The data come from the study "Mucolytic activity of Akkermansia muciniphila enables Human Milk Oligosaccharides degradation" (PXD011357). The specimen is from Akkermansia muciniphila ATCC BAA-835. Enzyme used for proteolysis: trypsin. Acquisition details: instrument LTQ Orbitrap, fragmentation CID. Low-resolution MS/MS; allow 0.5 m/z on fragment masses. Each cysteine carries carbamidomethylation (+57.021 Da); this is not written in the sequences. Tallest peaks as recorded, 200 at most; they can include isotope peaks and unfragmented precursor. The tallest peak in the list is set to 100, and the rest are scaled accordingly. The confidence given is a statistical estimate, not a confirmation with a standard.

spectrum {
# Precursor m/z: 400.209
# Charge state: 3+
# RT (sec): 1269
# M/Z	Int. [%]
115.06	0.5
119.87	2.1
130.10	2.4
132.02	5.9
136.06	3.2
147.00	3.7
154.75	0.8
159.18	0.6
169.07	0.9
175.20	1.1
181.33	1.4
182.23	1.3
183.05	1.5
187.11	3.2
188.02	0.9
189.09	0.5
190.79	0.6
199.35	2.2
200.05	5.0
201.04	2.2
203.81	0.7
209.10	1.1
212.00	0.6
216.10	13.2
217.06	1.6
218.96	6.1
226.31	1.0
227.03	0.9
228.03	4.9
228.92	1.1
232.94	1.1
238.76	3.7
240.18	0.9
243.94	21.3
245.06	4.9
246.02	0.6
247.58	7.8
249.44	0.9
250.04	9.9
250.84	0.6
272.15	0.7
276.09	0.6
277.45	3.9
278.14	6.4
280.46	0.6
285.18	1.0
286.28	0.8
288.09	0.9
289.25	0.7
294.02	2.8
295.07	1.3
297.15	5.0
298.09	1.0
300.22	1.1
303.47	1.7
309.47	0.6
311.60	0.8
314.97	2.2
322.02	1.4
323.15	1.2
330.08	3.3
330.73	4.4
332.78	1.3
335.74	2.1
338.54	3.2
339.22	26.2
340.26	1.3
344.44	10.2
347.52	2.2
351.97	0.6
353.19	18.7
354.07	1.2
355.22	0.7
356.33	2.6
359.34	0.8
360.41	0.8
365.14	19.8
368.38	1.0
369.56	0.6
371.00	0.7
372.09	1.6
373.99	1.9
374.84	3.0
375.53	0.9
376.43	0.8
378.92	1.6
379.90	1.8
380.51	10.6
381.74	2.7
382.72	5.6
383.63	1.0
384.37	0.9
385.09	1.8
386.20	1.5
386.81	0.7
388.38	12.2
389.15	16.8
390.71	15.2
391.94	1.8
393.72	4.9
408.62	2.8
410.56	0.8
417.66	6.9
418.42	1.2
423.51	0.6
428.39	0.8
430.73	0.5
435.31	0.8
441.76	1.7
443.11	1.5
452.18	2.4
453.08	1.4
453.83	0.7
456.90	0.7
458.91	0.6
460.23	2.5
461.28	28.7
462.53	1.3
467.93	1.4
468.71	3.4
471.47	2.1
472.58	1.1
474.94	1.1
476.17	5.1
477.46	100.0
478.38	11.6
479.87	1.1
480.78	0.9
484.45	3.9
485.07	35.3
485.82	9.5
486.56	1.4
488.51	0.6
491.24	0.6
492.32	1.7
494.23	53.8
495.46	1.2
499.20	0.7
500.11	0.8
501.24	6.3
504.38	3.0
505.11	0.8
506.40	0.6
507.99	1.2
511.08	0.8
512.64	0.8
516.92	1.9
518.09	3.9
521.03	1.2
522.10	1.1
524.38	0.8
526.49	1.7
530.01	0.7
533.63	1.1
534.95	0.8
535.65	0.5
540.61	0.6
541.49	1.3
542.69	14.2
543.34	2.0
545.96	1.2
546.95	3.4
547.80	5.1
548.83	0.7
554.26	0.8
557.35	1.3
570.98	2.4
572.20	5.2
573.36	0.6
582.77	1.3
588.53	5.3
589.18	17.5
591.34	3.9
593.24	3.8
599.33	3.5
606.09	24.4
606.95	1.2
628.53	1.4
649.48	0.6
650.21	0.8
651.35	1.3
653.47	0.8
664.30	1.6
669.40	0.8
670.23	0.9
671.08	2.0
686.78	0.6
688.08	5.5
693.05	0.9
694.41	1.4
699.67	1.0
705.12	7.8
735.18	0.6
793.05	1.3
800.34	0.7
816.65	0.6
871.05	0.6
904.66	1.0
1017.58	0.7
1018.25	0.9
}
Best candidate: NYKEAVEAFK, almost certain, 99%
Modifications: none; Formula: C55H83N13O17; Calculated monoisotopic mass: 1197.6030 Da; Share of listed intensity explained: 30%; Bond coverage: 7 of 9; Protein's organism: Akkermansia muciniphila
Annotated peaks: 494.23 [y4], 461.28 [y8++], 606.09 [b5], 365.14 [y3], 353.19 [b6++], 589.18 [b5-NH3], 389.15 [b3-NH3], 542.69 [y9++], 250.04 [a2], 417.66 [b7++], 278.14 [b2], 476.17 [y4-H2O], 297.15 [y5++], 593.24 [y5], 147.00 [y1], 136.06 [Y immonium], 294.02 [y2], 119.87 [F immonium], 606.95 [b5 M+1]